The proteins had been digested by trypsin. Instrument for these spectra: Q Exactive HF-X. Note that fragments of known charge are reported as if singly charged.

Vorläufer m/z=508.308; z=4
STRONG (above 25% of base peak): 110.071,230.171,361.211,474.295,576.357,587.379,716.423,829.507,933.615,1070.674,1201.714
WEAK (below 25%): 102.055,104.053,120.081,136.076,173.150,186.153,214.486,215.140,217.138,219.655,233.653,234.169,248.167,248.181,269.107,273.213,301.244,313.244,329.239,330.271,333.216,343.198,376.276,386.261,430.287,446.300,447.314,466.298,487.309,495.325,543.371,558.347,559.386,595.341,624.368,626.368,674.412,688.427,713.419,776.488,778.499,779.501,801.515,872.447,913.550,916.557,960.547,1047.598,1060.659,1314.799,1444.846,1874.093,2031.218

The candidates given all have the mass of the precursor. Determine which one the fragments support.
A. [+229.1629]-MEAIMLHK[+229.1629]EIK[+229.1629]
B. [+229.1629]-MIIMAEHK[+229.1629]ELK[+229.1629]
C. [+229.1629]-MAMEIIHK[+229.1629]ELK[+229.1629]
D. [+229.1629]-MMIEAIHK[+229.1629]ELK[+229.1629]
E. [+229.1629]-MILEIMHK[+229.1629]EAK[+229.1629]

The answer is E. Matching b and y ions: 2 for A, 4 for B, 2 for C, 2 for D and 13 for E.

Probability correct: 0.99
What each peak is:
ion	m/z
imm E	102.06
imm M	104.05
imm H	110.07
tag ion	230.17
internal MH	269.11
a1	333.22
b1	361.21
y1	376.28
y2-17	430.29
a2	446.30
y2	447.31
b2	474.30
internal K[+229.1629]E	487.31
internal HK[+229.1629]	495.33
y3-18	558.35
a3	559.39
y3	576.36
b3	587.38
internal HK[+229.1629]E	624.37
internal MHK[+229.1629]	626.37
a4	688.43
y8-18(2+)	713.42
b4	716.42
a5	801.52
b5	829.51
y4	933.62
b6	960.55
y5	1070.67
y6	1201.71
y7	1314.80